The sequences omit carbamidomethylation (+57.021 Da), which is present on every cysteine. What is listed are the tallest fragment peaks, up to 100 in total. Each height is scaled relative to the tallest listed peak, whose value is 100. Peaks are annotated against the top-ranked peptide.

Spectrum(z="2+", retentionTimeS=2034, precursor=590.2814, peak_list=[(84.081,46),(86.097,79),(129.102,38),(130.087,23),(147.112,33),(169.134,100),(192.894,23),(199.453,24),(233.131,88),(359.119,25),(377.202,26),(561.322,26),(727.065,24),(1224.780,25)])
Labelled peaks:
| m/z | ion |
|---|---|
| 147.112 | y1+ |
| 377.202 | y3+ |
| 561.322 | y5+ |
| 129.102 | y1-H2O+ |
| 130.087 | y1-NH3+ |
| 233.131 | a2+ |
| 359.119 | int DDQ |
| 84.081 | immonium K-NH3 |
| 86.097 | immonium L/I |
Candidates:
1. M[+15.9949]LDDQALTEK [0.90]
Mods: oxidation on M1; Elemental formula: C48H82N12O20S; Calculated monoisotopic mass: 1178.5489 Da; Mass error: -0.6 ppm; Intensity explained: 66%; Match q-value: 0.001; Measured neutral mass: 1178.548 Da; Stretches of unproven order: M1-Q5, A6-L7, T8-E9

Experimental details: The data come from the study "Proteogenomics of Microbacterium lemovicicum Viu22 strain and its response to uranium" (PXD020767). Sample source (organism): Microbacterium sp. LEw-1055. Sample details: strain: Viu22. Cleaved with trypsin. MS used: Q Exactive HF.